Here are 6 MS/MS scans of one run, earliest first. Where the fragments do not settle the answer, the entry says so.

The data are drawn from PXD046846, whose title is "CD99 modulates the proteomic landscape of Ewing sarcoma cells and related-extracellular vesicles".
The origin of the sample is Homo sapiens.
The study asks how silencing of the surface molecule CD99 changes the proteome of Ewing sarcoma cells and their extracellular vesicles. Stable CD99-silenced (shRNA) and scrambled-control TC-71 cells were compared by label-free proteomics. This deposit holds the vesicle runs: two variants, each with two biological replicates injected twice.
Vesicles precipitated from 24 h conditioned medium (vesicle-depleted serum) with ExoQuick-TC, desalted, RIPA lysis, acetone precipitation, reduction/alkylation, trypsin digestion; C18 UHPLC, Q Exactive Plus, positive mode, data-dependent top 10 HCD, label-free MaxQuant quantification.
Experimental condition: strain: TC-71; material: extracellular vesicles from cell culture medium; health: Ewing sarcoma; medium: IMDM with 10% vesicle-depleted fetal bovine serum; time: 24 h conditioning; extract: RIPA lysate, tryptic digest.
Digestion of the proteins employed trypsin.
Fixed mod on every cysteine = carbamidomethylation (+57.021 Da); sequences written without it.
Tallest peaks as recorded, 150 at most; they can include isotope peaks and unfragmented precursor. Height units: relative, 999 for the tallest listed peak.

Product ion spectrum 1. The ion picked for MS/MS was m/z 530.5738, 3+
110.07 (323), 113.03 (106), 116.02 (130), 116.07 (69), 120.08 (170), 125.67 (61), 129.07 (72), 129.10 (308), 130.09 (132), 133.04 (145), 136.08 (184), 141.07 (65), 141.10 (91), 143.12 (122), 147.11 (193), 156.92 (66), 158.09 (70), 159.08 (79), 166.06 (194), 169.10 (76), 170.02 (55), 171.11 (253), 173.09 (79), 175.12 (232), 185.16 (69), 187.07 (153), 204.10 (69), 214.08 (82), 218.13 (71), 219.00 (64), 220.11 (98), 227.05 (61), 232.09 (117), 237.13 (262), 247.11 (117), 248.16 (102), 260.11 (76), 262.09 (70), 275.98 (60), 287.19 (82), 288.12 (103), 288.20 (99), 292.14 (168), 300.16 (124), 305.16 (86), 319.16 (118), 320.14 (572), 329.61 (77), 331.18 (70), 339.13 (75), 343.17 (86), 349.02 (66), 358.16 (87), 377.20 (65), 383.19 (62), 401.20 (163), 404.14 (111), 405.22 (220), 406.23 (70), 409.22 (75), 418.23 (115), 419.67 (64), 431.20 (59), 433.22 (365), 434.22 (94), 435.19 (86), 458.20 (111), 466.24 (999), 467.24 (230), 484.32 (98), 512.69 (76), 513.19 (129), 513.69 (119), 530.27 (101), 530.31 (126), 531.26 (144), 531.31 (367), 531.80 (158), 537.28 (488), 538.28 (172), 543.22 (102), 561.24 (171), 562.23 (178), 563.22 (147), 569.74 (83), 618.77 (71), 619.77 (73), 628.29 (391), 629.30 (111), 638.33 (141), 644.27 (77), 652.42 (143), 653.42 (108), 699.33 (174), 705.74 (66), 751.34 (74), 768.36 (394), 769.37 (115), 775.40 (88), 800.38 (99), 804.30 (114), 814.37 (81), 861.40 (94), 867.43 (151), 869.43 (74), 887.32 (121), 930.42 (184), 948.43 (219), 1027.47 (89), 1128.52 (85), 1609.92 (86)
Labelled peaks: -
Proposed peptide: not identified

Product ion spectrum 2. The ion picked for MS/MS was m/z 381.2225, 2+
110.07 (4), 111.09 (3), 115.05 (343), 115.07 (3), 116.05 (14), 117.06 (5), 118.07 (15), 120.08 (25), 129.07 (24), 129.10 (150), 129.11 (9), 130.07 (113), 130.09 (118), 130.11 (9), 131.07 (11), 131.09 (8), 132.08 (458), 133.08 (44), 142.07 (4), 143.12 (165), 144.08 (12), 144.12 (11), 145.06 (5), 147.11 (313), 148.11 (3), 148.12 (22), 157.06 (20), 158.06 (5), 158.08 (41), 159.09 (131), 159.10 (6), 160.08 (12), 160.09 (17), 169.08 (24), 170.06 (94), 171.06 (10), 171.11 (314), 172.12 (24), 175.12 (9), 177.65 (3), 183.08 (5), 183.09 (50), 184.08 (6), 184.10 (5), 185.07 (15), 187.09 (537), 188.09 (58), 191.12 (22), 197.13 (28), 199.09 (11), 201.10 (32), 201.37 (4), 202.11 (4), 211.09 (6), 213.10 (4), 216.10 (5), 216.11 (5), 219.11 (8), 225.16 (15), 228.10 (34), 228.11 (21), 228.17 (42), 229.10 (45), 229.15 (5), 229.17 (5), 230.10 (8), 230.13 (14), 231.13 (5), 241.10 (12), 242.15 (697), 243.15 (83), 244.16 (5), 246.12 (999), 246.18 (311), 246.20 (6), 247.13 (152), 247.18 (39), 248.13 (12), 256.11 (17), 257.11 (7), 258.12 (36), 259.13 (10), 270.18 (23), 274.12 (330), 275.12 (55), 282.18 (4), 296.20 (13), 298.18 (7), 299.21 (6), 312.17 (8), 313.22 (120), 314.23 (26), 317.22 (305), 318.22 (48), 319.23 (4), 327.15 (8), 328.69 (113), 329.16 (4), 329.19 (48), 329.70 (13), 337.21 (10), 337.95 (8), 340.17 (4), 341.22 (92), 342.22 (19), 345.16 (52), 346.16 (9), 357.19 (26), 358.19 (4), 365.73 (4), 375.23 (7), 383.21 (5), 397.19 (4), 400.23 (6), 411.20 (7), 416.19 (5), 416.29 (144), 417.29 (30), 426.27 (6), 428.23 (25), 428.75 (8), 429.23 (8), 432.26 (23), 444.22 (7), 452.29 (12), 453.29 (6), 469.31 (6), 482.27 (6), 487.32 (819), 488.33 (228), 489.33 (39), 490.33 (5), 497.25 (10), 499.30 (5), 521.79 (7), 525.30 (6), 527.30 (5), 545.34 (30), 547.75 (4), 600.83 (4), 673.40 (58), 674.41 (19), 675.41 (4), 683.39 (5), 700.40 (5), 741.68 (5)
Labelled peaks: -
Proposed peptide: unassigned

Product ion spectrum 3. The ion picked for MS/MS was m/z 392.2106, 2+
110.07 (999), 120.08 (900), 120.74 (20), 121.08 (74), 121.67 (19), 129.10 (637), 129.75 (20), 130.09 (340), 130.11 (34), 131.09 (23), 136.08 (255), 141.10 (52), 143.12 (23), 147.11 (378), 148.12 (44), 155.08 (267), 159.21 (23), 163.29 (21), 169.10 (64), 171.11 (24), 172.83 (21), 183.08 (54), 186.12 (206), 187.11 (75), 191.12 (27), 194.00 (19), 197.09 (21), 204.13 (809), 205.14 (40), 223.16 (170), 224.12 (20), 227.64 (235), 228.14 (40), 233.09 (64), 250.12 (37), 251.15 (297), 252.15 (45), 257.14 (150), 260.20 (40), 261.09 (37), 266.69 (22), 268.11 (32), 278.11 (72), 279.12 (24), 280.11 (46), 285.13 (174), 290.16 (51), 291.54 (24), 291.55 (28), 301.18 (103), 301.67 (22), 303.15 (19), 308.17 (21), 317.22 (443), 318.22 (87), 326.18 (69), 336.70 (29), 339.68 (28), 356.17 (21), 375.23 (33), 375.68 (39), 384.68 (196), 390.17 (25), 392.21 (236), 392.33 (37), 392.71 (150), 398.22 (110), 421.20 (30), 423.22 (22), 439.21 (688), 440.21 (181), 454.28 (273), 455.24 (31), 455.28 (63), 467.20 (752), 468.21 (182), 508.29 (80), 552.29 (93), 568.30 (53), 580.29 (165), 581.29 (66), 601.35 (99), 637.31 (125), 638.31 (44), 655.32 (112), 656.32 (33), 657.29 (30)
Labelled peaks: -
Proposed peptide: unknown

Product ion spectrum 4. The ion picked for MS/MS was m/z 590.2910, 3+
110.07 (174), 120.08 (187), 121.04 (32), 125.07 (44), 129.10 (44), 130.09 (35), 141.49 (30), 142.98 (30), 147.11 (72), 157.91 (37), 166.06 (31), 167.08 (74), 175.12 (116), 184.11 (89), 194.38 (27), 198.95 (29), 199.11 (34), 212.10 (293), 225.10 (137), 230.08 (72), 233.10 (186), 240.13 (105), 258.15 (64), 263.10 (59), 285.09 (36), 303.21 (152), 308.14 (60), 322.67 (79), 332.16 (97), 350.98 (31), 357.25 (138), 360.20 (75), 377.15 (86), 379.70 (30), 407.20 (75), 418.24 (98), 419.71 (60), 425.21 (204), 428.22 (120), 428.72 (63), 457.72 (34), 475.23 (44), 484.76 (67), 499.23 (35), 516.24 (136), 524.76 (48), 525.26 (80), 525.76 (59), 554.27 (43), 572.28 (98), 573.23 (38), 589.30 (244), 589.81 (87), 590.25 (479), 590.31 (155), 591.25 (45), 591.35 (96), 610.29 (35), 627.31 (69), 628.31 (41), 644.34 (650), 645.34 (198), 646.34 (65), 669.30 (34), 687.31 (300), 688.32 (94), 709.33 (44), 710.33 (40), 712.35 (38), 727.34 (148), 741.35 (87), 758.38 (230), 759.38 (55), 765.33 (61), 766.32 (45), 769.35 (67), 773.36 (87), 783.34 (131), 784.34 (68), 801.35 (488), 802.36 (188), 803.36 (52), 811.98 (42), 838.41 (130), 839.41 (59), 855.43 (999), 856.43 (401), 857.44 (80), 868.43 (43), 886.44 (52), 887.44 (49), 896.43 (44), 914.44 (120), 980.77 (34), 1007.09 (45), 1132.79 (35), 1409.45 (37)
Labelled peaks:
110.07: immonium H
120.08: immonium F
129.10: y1-H2O
130.09: y1-NH3
147.11: y1
184.11: int PN-CO
212.10: int PN
225.10: b2
230.08: int DN
263.10: int FD
303.21: y2
308.14: b3-H2O
322.67: y5++
377.15: int FDN
407.20: b4-H2O
418.24: y3
419.71: y7-NH3++
425.21: b4
428.22: y7++
428.72: y7++ isotope
457.72: b8++
484.76: y8++
554.27: b5-H2O
572.28: b5
627.31: y5-NH3
628.31: y5-NH3 isotope
644.34: y5
645.34: y5 isotope
646.34: y5 2nd isotope
669.30: b6-H2O
687.31: b6
688.32: b6 isotope
741.35: y6-NH3
758.38: y6
759.38: y6 isotope
773.36: a7
783.34: b7-H2O
784.34: b7-H2O isotope
801.35: b7
802.36: b7 isotope
803.36: b7 2nd isotope
838.41: y7-NH3
839.41: y7-NH3 isotope
855.43: y7
856.43: y7 isotope
857.44: y7 2nd isotope
886.44: a8
887.44: a8 isotope
896.43: b8-H2O
914.44: b8
Proposed peptide: HSTVFDNLPNPEDRK
Confidence: 99%

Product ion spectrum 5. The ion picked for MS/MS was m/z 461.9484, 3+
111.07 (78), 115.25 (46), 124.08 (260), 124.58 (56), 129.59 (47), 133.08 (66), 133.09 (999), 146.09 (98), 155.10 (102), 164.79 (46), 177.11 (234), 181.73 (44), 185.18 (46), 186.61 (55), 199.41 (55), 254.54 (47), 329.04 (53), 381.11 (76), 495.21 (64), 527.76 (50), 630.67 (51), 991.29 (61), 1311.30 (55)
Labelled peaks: -
Proposed peptide: unassigned

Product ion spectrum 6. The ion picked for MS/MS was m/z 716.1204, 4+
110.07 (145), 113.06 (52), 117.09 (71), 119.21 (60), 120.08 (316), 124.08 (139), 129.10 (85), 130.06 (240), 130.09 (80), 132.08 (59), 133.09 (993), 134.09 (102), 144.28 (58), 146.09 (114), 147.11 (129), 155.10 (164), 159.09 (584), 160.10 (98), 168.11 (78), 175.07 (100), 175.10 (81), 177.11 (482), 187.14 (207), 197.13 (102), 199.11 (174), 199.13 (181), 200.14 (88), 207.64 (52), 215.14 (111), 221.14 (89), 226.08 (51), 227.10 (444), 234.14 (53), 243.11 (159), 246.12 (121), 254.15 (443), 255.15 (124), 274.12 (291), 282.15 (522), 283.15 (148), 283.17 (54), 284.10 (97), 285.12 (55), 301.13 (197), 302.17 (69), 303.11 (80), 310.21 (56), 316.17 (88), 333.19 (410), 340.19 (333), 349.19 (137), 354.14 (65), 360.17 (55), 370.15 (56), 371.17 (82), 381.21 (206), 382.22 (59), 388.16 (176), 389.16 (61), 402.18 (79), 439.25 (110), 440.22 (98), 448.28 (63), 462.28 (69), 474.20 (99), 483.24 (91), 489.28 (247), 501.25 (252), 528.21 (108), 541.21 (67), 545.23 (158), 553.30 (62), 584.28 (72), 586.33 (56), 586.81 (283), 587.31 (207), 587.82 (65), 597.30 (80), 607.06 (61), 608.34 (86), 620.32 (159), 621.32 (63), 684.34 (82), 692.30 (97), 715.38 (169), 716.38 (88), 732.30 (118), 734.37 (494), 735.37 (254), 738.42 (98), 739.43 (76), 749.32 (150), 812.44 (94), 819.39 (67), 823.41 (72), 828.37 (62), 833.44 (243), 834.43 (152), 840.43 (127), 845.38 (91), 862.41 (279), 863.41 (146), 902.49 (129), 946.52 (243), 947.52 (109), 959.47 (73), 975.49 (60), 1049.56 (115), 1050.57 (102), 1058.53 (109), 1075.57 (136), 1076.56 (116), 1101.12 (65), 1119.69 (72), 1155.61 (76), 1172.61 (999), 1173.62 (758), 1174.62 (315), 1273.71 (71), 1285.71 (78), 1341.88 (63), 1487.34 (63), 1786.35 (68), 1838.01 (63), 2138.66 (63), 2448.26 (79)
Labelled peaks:
120.08: immonium F
129.10: y1-H2O
130.09: y1-NH3
147.11: y1
159.09: immonium W
160.10: immonium W isotope
175.07: b2
285.12: b3-H2O
302.17: int TLS
303.11: int NMG
316.17: y2-NH3
333.19: y2
340.19: int IPE
370.15: int SWN-H2O
371.17: int QNQ
388.16: int SWN
389.16: int SWN isotope
402.18: int VNMG
439.25: int PELV
489.28: y4
501.25: int LSWN
528.21: b5-NH3
545.23: b5
553.30: int PELVN
586.81: y10++
587.31: y10++ isotope
587.82: y10++ 2nd isotope
620.32: y5
621.32: y5 isotope
684.34: int PELVNM
692.30: b6
732.30: b7-NH3
734.37: y6
735.37: y6 isotope
749.32: b7
833.44: y7
845.38: b8-NH3
862.41: b8
863.41: b8 isotope
946.52: y8
947.52: y8 isotope
975.49: b9
1058.53: b10-H2O
1075.57: y9
1172.61: y10
1173.62: y10 isotope
1174.62: y10 2nd isotope
1285.71: y11
Proposed peptide: SSQNQFGILTLSWNIPELVNMGVWK
Confidence: 99%